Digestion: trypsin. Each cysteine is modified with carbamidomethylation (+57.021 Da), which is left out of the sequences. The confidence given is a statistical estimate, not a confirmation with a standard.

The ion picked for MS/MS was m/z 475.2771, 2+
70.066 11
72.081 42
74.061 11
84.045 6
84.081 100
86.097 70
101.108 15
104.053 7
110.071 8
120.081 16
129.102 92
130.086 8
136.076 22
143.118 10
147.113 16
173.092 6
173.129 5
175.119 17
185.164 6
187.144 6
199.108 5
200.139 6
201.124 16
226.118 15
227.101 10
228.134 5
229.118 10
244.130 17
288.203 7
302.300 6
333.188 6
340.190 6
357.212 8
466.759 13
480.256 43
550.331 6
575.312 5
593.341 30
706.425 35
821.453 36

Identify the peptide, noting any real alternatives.
KDLIFTGR
ID confidence: 0.99

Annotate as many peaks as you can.
74.06 → T immonium
84.08 → K-17 immonium
86.10 → L/I immonium
101.11 → a1
120.08 → F immonium
175.12 → y1
201.12 → internal DL-28
226.12 → b2-18
227.10 → b2-17
229.12 → internal DL
244.13 → b2
333.19 → y3
340.19 → b3-17
357.21 → b3
466.76 → precursor-17^2
480.26 → y4
593.34 → y5
706.43 → y6
821.45 → y7